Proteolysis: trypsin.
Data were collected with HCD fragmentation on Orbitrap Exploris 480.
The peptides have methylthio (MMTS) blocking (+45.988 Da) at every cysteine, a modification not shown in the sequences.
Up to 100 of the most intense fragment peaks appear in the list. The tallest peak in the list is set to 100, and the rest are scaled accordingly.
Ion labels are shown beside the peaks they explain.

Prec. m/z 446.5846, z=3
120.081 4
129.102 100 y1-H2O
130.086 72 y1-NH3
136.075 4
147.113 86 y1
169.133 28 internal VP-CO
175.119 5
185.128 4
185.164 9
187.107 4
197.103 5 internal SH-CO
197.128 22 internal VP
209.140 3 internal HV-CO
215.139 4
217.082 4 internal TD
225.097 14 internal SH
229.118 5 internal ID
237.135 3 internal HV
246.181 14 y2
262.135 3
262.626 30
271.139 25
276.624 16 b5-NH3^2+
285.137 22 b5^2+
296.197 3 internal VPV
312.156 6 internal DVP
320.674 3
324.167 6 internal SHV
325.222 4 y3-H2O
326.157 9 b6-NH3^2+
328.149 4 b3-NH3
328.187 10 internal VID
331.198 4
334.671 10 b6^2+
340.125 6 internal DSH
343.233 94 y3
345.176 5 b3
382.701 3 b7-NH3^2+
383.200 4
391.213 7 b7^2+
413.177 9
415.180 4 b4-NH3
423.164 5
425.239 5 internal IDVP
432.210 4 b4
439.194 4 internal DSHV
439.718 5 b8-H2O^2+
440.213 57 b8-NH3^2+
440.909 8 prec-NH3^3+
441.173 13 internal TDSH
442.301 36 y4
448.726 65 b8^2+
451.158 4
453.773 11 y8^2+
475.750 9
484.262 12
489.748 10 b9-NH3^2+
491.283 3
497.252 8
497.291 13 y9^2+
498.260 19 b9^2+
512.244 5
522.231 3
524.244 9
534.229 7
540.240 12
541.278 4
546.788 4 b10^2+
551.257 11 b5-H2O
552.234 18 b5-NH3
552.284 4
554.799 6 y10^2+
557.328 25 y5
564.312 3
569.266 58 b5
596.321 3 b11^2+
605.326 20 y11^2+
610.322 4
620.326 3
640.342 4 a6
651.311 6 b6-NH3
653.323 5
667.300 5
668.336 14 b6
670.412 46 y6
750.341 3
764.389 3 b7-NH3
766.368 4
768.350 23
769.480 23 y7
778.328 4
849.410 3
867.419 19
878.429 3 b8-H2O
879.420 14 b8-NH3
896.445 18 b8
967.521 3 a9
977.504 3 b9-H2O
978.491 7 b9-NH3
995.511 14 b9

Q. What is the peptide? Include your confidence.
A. KTDSHVIDVPVK, probability 0.99

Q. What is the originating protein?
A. Uncharacterized protein (AXG93_1847s1050, A0A176VFG5), residues 160 to 171.